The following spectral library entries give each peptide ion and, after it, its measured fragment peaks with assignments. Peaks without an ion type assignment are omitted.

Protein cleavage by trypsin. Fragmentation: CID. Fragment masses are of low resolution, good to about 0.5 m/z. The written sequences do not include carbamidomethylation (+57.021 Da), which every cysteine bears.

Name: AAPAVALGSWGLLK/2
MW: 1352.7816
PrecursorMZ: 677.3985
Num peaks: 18
373.2 151 y3
430.1 155 y4
481.1 105 b6
594.1 381 b7
606.4 999 y12^2
616.1 254 y5
651.1 335 b8
652.1 160 b8+i
668.5 527 p-H2O^2
703.1 353 y6
704.2 191 y6+i
760.1 400 y7
761.2 222 y7+i
873.3 177 y8
906.2 189 b10-H2O
924.3 121 b10
981.2 144 b11
1207.4 123 b13
How sure: secure

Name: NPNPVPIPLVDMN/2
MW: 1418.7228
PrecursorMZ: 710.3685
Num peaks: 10
378.9 195 y3
522.1 390 b5
688.0 989 y6
701.3 903 p-H2O^2
732.2 999 b7
733.2 451 b7+i
898.1 460 y8
1041.3 395 b10
1042.2 175 b10+i
1156.3 244 b11
How sure: secure